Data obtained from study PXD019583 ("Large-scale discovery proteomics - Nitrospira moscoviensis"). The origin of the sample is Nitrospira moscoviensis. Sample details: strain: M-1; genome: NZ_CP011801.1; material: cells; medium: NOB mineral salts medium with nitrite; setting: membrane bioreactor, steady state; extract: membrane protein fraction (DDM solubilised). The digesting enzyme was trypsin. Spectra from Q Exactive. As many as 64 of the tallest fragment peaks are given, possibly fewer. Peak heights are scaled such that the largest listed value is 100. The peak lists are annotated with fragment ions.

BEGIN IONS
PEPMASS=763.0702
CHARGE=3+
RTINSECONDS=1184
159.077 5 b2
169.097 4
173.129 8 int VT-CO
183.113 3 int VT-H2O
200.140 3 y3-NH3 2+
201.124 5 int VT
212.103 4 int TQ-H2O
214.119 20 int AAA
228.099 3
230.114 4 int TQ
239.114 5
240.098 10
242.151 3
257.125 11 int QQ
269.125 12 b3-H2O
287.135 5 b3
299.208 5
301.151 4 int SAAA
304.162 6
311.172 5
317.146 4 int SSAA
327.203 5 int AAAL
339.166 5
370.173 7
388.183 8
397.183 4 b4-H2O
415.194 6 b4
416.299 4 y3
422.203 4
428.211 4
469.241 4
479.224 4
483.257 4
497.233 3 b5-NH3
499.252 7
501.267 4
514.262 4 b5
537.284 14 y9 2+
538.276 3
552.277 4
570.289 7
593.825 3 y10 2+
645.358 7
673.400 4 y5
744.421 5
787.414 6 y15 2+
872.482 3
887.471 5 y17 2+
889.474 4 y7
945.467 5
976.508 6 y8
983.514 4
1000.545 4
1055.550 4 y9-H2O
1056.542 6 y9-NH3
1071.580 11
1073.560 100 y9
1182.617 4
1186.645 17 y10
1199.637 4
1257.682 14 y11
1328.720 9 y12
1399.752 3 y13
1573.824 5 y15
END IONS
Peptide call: GTQQVTVSSAAALPSSEQERIK [99%]
Modified residues: none
Precursor error: +3.2 ppm
Matched intensity: 68%
Bond coverage: 14 of 21
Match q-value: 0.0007
Organism: Nitrospira moscoviensis
Measured neutral mass: 2286.189 Da
Order not shown by the fragments: G1-T2, T6-V7, S16-E17, Q18-E19, R20-K22